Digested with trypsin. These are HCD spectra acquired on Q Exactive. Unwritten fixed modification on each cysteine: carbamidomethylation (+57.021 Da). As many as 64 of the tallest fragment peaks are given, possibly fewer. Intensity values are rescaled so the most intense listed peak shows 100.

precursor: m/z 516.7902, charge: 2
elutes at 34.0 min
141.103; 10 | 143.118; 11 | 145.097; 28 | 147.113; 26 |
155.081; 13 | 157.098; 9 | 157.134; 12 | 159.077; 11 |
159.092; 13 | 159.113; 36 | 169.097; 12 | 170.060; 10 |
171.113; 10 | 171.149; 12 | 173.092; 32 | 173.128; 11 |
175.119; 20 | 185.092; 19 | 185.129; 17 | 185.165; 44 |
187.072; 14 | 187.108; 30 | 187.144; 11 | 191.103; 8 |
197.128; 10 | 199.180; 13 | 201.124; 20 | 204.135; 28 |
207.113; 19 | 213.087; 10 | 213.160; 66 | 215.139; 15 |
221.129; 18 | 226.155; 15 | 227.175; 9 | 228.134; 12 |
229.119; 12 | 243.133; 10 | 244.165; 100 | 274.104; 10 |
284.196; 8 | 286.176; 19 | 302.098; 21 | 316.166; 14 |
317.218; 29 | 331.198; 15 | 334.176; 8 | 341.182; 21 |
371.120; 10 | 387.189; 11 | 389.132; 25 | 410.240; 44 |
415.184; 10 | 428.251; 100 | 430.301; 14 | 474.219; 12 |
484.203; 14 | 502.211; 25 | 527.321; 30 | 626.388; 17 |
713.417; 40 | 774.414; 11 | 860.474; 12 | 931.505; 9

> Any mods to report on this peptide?
Modifications to report: none.

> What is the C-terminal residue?
K, lysine.

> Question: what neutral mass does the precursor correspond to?
It is 1031.566 Da, since (m/z − 1.00728) × 2 gives that value.

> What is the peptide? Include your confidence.
ATFSVVPSPK
P(correct): 0.99

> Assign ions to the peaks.
428.25: y(4)
244.17: y(2)
410.24: y(4)-H2O
713.42: y(7)
173.09: b(2)
527.32: y(5)
145.10: a(2)
147.11: y(1)
286.18: internal SVV
626.39: y(6)
331.20: y(3)
226.16: y(2)-H2O
316.17: internal FSV-H2O
155.08: b(2)-H2O
334.18: internal FSV

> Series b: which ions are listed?
b2.

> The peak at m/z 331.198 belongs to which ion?
The identity of the m/z 331.198 peak is y(3): the last 3 residues (SPK), charge 1+.

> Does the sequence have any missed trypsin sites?
Missed sites: 0.

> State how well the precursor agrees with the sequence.
We calculate m/z 516.7898, so the error is +0.7 ppm.